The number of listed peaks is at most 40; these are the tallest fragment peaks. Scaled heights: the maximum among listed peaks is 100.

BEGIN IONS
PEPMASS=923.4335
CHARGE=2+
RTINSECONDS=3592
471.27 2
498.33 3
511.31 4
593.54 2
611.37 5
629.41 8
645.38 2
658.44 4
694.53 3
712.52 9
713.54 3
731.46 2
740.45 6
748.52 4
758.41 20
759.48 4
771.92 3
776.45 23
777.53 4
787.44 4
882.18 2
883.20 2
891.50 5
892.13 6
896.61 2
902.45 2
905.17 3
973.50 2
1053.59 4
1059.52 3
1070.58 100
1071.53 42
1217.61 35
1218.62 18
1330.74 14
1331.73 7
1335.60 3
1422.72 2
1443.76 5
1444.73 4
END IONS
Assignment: TSDVLLM[Oxidation]PGEEFSYNK
Estimated confidence: 0.99
Competing matches: n/a
Elemental formula: C81H124N18O29S
Explained intensity: 86%
Backbone bonds with an ion: 10 of 15
Peak assignments: 1070.58 y9, 1071.53 y9 isotope, 1217.61 y10, 776.45 b7, 758.41 b7-H2O, 1218.62 y10 isotope, 1330.74 y11, 629.41 b6, 1331.73 y11 isotope, 1443.76 y12, 611.37 b6-H2O, 759.48 b7-H2O isotope, 777.53 b7 isotope, 1444.73 y12 isotope, 1053.59 y9-NH3, 787.44 y6, 658.44 y5, 511.31 y4, 748.52 a7, 498.33 b5-H2O, 1059.52 b10, 1335.60 b12, 771.92 y13++, 973.50 y8, 902.45 a9, 1422.72 b13

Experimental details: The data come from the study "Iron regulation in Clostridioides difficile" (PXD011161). The sample derives from Clostridioides difficile 050-P50-2011. The sample: material: cells (cytoplasmic proteome); genotype: wild type; treatment: high iron; dose: 15 µM iron; time: exponential growth phase; medium: Clostridium difficile minimal medium (CDMM). enzyme=trypsin. Mass spectrometer LTQ Orbitrap Elite, fragmentation CID. MS2 resolution: low (0.5 m/z tolerance).